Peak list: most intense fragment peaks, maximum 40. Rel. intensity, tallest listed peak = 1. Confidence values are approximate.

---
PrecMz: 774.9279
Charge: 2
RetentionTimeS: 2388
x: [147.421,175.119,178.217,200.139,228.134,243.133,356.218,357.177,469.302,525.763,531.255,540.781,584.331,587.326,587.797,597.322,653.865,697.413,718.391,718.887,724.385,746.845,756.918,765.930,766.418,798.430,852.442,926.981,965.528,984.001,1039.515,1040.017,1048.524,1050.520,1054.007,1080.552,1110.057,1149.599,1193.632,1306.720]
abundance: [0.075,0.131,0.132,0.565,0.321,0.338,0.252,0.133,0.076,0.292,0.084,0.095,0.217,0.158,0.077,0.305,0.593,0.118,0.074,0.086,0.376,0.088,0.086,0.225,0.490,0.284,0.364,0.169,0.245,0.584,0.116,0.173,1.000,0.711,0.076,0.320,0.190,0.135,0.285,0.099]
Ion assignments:
175.119,y1
200.139,internal NL-CO
228.134,internal NL
243.133,b2
356.218,b3
357.177,internal DLQ
469.302,b4
540.781,y9²⁺
584.331,b5
587.326,y5
597.322,y10²⁺
653.865,y11²⁺
697.413,b6
718.391,y12²⁺
718.887,y12²⁺+i
724.385,y6
765.930,precursor-H2O²⁺
766.418,precursor-NH3²⁺
852.442,y7
965.528,y8
1080.552,y9
1193.632,y10
1306.720,y11
Top candidate: LEILDLQHNNLAR [almost certain, 99%]
PTMs: none | Chemical formula: C67H113N21O21 | Theoretical neutral mass: 1547.8420 Da | Precursor error: -0.5 ppm | Bonds covered: 9 of 12 | Precursor neutral mass: 1547.841 Da | Residues the ladder does not order: N9-A12

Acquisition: Conditions of this sample: run type: standard. Fragmented by HCD. The sample consists of synthetic peptides.